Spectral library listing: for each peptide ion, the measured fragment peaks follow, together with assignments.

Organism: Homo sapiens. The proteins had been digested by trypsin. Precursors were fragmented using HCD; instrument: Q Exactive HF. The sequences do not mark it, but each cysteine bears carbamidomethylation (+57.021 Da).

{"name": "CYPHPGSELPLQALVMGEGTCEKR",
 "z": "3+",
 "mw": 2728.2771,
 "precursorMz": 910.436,
 "mz_values": [166.062,175.120,178.054,183.150,207.125,211.144,235.120,296.107,303.216,324.103,339.204,410.240,484.244,530.218,534.235,558.214,569.754,583.771,626.300,690.328,711.849,717.337,718.356,725.845,750.358,768.388,782.387,879.403,936.423,938.412,1041.451,1067.466,1086.548,1166.535,1251.583,1279.621,1350.662,1450.671,1563.756,1688.844],
 "intensity_values": [8,12,8,8,15,8,32,21,15,11,29,10,9,10,16,21,10,10,9,28,13,13,11,72,35,8,14,15,93,9,44,100,45,56,15,22,17,10,7,7],
 "ion": ["","y1","","internal-LP-CO","internal-PH-CO","internal-LP","internal-PH","a2","y2","b2","internal-PLQ","internal-PLQA","internal-PGSEL","a4","y9++","b4","b10++","y10++","b11++","b12++","","b13-NH3++","","b13++","y6","","b14++","y7","y8","","b9","y9","y20++","y10","b11","y11","y12","b13","b14","y15"]}
Match confidence: 99%

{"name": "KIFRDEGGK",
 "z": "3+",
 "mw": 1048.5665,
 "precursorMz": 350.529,
 "mz_values": [120.082,129.103,130.087,136.077,147.113,158.094,169.134,171.113,173.135,175.120,197.165,204.135,261.157,300.651,334.660,342.685,344.855,373.202,390.200,404.702,416.227,432.205,461.244,486.215,527.275,532.292,545.288,588.281,600.290,642.345,661.332,662.289,668.312,680.301,718.355,747.384,775.378,792.395,793.389,808.399],
 "intensity_values": [17,100,29,22,24,12,20,8,27,43,22,10,18,35,14,36,17,9,11,48,40,13,69,9,15,15,20,16,12,10,14,18,14,21,9,10,20,7,21,16],
 "ion": ["imm F","y1-H2O","y1-NH3","","y1","","","","","","","y2","y3","","","","precursor-NH3+++","","y4","y7++","","","y8++","","","internal-IFRD","","","","","y6","","","","","","","","","y7"]}
Match confidence: 99%